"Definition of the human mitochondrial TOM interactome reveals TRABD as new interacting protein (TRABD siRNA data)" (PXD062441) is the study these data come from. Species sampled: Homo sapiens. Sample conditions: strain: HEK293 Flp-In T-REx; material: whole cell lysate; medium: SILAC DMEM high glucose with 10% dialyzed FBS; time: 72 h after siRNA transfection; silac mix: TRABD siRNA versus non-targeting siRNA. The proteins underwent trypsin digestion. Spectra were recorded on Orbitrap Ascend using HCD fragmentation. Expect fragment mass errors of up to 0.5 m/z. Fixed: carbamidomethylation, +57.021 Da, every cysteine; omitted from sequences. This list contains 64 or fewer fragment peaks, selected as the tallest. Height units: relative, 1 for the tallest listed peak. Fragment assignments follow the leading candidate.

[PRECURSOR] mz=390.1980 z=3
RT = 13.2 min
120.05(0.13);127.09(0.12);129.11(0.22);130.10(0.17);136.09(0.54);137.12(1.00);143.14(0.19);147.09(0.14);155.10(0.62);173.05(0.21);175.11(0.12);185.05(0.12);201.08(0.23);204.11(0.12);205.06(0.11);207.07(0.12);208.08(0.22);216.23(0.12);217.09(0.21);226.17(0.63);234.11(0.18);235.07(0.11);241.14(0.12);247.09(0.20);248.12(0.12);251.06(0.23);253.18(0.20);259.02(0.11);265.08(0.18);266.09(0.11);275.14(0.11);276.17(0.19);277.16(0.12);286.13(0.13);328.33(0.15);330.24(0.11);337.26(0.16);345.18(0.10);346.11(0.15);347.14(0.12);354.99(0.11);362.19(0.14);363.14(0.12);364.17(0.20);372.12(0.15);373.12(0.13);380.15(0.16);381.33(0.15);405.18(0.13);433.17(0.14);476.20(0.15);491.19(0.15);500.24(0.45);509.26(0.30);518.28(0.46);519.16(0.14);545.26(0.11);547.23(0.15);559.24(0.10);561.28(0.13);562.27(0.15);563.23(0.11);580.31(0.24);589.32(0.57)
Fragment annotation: 155.10 (y1), 226.17 (y2), 518.28 (y4), 589.32 (y5), 380.15 (b3), 509.26 (b4), 580.31 (b5), 137.12 (y1-H2O), 500.24 (y4-H2O), 234.11 (b2-NH3), 362.19 (b3-H2O), 136.09 (imm(Y)), 519.16 (y4 13C)
Candidates:
  NK[+8.0142]EEAAEYAK[+8.0142] (prob. 99%)
Mods: a heavy SILAC label on K2 and a heavy SILAC label on K10 | Intensity explained: 42% | Backbone bonds with an ion: 6 of 9